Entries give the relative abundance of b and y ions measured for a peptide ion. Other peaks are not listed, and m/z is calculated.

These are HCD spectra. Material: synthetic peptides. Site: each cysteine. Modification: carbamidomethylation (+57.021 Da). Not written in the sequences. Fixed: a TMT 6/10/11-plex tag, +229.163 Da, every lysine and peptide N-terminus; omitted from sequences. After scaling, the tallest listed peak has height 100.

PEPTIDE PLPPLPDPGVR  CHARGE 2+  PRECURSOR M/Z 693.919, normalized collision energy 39
(175.119 8) (y1)
(327.223 2) (b1)
(428.262 100) (y4)
(440.307 32) (b2)
(537.360 1) (b3)
(747.497 3) (b5)
(850.478 1) (y8)
(947.531 5) (y9)
(959.576 9) (b7)

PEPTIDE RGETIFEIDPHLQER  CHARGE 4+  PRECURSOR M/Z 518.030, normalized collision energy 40
(175.119 24) (y1)
(286.671 8) (b3(2+))
(304.162 5) (y2)
(337.195 18) (b4(2+))
(341.685 85) (y5(2+))
(386.271 3) (b1)
(390.212 30) (y6(2+))
(393.737 20) (b5(2+))
(432.220 33) (y3)
(467.271 32) (b6(2+))
(531.793 67) (b7(2+))
(545.304 100) (y4)
(572.335 3) (b3)
(588.335 7) (b8(2+))
(645.848 35) (b9(2+))
(673.383 7) (b4)
(682.363 36) (y5)
(779.416 9) (y6)
(786.467 11) (b5)
(933.536 6) (b6)
(1062.578 12) (b7)
(1136.569 2) (y9)

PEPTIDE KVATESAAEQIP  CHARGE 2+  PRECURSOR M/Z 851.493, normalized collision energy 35
(116.071 5) (y1)
(229.155 4) (y2)
(537.832 22) (b6(2+))
(573.350 48) (b7(2+))
(587.428 5) (b1)
(608.869 60) (b8(2+))
(673.390 100) (b9(2+))
(686.497 3) (b2)
(737.419 92) (b10(2+))
(757.534 3) (b3)
(793.961 4) (b11(2+))
(858.581 2) (b4)
(987.624 4) (b5)
(1074.656 4) (b6)
(1145.693 6) (b7)
(1216.730 6) (b8)
(1345.773 11) (b9)
(1473.831 4) (b10)

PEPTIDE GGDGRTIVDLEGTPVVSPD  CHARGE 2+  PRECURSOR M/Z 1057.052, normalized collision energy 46
(134.045 1) (y1)
(231.098 100) (y2)
(287.192 8) (b1)
(318.130 12) (y3)
(344.213 5) (b2)
(459.240 57) (b3)
(516.262 6) (b4)
(550.799 82) (b9(2+))
(607.341 9) (b10(2+))
(671.862 18) (b11(2+))
(672.363 13) (b5)
(700.373 20) (b12(2+))
(750.896 3) (b13(2+))
(773.410 2) (b6)
(799.425 3) (y15(2+))
(886.494 3) (b7)
(985.563 3) (b8)
(1100.590 24) (b9)
(1342.716 3) (b11)

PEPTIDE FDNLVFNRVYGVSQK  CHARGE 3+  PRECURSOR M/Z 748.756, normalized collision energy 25
(376.276 43) (y1)
(492.266 57) (b2)
(591.366 29) (y3)
(618.340 29) (b8(2+))
(713.904 14) (y10(2+))
(719.393 14) (b4)
(747.456 14) (y5)
(818.461 14) (b5)
(877.002 100) (y13(2+))
(910.520 29) (y6)
(934.515 29) (y14(2+))
(934.996 29) (b14(2+))
(1009.588 29) (y7)

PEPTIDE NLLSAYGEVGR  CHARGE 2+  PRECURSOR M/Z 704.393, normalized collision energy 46
(175.119 48) (y1)
(232.140 14) (y2)
(331.209 33) (y3)
(344.213 100) (b1)
(457.297 54) (b2)
(460.251 3) (y4)
(517.273 8) (y5)
(570.381 34) (b3)
(657.413 37) (b4)
(680.336 8) (y6)
(728.450 25) (b5)
(751.373 7) (y7)
(838.405 13) (y8)
(891.514 7) (b6)
(948.535 8) (b7)
(951.489 9) (y9)
(1064.573 5) (y10)
(1077.578 2) (b8)

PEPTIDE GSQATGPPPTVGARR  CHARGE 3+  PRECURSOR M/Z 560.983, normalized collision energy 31
(175.119 24) (y1)
(279.677 2) (y5(2+))
(374.224 2) (b2)
(378.727 3) (y7(2+))
(427.254 14) (y8(2+))
(459.279 6) (y4)
(475.780 35) (y9(2+))
(502.282 12) (b3)
(504.291 22) (y10(2+))
(554.815 8) (y11(2+))
(558.347 4) (y5)
(573.319 13) (b4)
(590.333 3) (y12(2+))
(659.395 4) (y6)
(674.367 19) (b5)
(731.389 100) (b6)
(753.915 17) (b14(2+))
(756.448 29) (y7)
(828.441 6) (b7)
(853.500 32) (y8)
(950.553 5) (y9)

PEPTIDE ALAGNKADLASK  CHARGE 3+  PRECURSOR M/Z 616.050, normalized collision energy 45
(301.207 100) (b1)
(376.276 32) (y1)
(414.291 55) (b2)
(463.308 48) (y2)
(485.328 31) (b3)
(507.329 9) (b6(2+))
(534.345 38) (y3)
(542.350 17) (b4)
(542.848 8) (b7(2+))
(600.361 76) (b8(2+))
(647.429 58) (y4)
(656.393 19) (b5)
(656.903 9) (b9(2+))
(681.411 10) (y9(2+))
(692.422 5) (b10(2+))
(716.930 6) (y10(2+))
(762.456 20) (y5)
(773.472 8) (y11(2+))
(833.493 22) (y6)
(1199.715 6) (b8)

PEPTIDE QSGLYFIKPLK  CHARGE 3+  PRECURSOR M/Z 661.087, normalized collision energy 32
(120.081 3) (immonium F)
(358.229 17) (b1)
(376.276 16) (y1)
(445.261 6) (b2)
(472.339 20) (y4(2+))
(489.360 3) (y2)
(502.282 4) (b3)
(528.881 13) (y5(2+))
(586.413 74) (y3)
(602.415 16) (y6(2+))
(615.366 12) (b4)
(683.947 10) (y7(2+))
(698.424 100) (b8(2+))
(740.489 2) (y8(2+))
(769.000 10) (y9(2+))
(778.430 15) (b5)
(803.492 11) (b10(2+))
(812.516 35) (y10(2+))
(925.498 11) (b6)
(943.670 12) (y4)
(1038.582 12) (b7)
(1056.755 2) (y5)
(1203.823 3) (y6)
(1366.886 1) (y7)
(1395.840 2) (b8)

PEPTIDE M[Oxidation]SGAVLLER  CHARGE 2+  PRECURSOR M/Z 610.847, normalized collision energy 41
(175.119 100) (y1)
(304.162 8) (y2)
(377.206 3) (b1)
(417.246 8) (y3)
(521.259 3) (b3)
(530.330 8) (y4)
(592.296 13) (b4)
(629.398 4) (y5)
(691.365 17) (b5)
(700.435 5) (y6)
(757.457 53) (y7)
(804.449 7) (b6)
(844.489 41) (y8)
(917.533 1) (b7)